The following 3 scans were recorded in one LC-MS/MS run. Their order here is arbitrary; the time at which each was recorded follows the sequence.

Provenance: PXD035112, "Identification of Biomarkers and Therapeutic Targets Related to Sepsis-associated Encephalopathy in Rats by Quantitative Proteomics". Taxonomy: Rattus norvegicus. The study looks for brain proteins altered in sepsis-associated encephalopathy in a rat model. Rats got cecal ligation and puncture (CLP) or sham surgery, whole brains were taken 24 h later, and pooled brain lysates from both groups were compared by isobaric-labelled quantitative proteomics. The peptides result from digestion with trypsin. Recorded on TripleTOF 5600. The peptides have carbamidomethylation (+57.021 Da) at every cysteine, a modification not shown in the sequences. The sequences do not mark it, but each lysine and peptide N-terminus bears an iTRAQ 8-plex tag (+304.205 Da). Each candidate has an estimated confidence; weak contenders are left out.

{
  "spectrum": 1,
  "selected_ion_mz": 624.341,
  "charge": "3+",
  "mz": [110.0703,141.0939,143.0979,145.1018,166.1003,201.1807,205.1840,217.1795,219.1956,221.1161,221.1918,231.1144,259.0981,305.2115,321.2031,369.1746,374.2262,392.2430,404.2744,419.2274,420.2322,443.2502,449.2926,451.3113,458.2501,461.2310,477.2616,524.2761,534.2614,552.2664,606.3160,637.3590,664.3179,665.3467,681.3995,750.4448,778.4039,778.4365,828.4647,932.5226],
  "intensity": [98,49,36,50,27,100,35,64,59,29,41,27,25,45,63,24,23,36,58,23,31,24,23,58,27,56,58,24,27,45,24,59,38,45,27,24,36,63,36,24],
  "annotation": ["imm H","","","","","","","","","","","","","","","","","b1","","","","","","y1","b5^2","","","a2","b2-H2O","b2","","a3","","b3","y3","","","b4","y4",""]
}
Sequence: SCLLHQFTEK
Posterior probability: 99%
Recorded at 26.5 min

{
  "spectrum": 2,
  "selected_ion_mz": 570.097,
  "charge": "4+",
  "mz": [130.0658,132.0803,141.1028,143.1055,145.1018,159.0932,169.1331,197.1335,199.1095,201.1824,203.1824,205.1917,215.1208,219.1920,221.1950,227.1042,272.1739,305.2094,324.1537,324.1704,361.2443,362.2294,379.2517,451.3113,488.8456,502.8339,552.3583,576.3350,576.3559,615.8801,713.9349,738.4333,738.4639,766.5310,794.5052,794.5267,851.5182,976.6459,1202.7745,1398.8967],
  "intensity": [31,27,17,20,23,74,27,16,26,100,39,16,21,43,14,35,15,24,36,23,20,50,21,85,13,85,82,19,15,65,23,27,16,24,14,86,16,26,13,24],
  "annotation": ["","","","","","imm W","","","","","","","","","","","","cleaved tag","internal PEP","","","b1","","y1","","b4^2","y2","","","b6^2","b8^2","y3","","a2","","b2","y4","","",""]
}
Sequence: GKPLPEPVLWTK
Posterior probability: 99%
Recorded at 27.4 min

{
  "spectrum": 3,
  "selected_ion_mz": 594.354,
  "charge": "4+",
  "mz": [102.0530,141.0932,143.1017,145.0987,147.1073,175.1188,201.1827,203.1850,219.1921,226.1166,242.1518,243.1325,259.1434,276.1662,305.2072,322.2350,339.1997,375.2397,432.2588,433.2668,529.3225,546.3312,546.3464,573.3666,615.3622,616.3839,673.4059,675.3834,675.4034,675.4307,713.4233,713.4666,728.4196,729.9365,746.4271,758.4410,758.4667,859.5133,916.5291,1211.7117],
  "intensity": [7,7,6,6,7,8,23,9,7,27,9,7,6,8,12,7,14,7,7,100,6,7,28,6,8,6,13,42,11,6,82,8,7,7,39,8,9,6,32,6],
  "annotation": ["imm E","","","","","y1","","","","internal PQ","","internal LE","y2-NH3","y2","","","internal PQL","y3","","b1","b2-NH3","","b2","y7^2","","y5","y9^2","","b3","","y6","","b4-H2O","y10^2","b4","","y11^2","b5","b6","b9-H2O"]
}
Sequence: QLEALGLAEKPQLVTR
Posterior probability: 99%
Recorded at 35.2 min